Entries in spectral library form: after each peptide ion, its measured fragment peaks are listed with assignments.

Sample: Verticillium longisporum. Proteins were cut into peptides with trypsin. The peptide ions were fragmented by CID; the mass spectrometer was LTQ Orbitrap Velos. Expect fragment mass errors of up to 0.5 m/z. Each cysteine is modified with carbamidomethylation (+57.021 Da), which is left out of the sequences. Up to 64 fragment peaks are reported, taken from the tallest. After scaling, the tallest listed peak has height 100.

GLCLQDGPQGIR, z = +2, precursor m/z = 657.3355
262.37	17	?
281.33	15	?
298.56	15	?
321.13	11	?
330.95	46	?
339.83	17	?
357.15	14	?
392.77	10	?
455.98	14	?
473.85	16	?
475.98	12	?
487.31	10	?
508.59	11	?
509.68	23	?
513.87	32	?
527.29	70	?
528.36	15	?
529.36	23	?
532.81	11	?
541.57	10	?
547.74	17	?
554.49	11	b5-H2O+
558.17	10	?
566.38	10	?
572.34	43	b5+
575.39	14	?
593.68	10	?
599.44	17	?
601.41	12	?
604.77	20	?
617.14	16	?
626.69	59	?
627.54	59	?
628.31	13	?
629.33	22	?
634.15	16	?
635.81	28	?
637.38	20	?
639.46	61	?
640.31	53	?
642.68	15	?
648.60	62	precursor-H2O++
649.21	13	?
676.34	14	?
687.34	27	b6+
726.49	12	b7-H2O+
742.61	100	y7+
759.42	48	?
795.95	25	?
797.89	10	?
809.36	13	?
821.59	13	?
841.52	36	b8+
860.75	15	?
870.59	49	y8+
880.27	30	?
951.25	35	?
969.78	14	?
983.44	12	y9+
985.79	26	?
1028.62	11	?
1125.71	12	?
1139.22	16	?
1140.36	23	?
Est. probability: 0.99

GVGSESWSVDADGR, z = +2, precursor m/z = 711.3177
232.19	38	y2+
347.11	17	y3+
412.28	20	b5-H2O+
418.35	37	y4+
430.23	8	b5+
432.49	9	?
489.05	8	?
499.14	12	b6-H2O+
517.32	10	b6+
529.19	12	?
531.18	32	?
533.42	100	y5+
547.37	8	?
553.55	11	?
580.74	9	?
596.96	8	?
598.09	10	?
605.01	9	y11++
616.00	12	?
618.28	21	?
624.39	21	?
625.35	8	?
629.51	9	?
632.34	60	y6+
633.44	28	y6+ isotope
638.28	11	?
641.88	8	?
650.27	11	?
654.86	8	?
667.21	28	?
668.05	8	?
674.93	10	?
682.23	9	?
685.26	77	b7-H2O+
690.06	11	?
693.27	62	?
693.97	36	?
694.77	8	?
697.20	11	?
702.33	92	precursor-H2O++
702.99	14	?
703.65	8	?
719.33	13	y7+
754.27	9	?
772.42	15	b8-H2O+
804.23	52	?
853.47	12	?
871.31	24	b9-H2O+
874.44	13	?
889.83	17	?
891.23	25	?
905.45	78	y8+
906.69	13	?
974.69	8	?
986.21	11	?
992.52	96	y9+
993.62	12	y9+ isotope
1004.44	17	b10+
1121.61	35	y10+
1172.55	11	b12-H2O+
1190.31	24	?
1265.54	15	y12+
1274.98	14	?
1275.86	8	?
Est. probability: 0.99

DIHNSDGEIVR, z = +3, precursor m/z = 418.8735
175.22	8	y1+
194.15	16	y3++
201.11	8	a2+
274.17	72	y2+
275.36	3	?
278.31	4	?
284.26	3	b5++
287.22	8	y5++
323.81	2	?
333.00	5	?
341.66	25	b6++
344.72	3	y6++
347.97	2	?
359.24	2	?
361.51	5	?
365.46	2	?
366.29	3	b3+
369.89	7	?
371.07	2	?
375.06	2	?
383.49	3	?
387.30	100	y3+
388.35	3	?
390.42	3	?
394.46	3	?
396.71	6	?
399.03	4	?
400.26	22	?
401.28	19	?
402.52	8	?
403.35	5	?
407.06	40	?
408.16	5	?
409.07	8	?
410.01	13	?
411.87	7	?
412.95	3	?
425.64	62	b8-H2O++
426.32	7	?
434.66	20	b8++
468.29	10	?
473.54	7	?
477.36	3	?
482.19	45	b9-H2O++
482.95	5	?
491.19	12	b9++
504.92	7	?
513.92	8	y9++
516.51	6	?
531.76	2	?
533.18	4	?
534.00	4	?
540.64	3	?
555.32	3	?
567.20	4	b5+
573.45	14	y5+
601.44	3	?
622.28	4	?
624.43	2	?
682.31	11	b6+
737.37	4	?
739.41	4	b7+
850.46	30	?
868.35	11	b8+
Est. probability: 0.99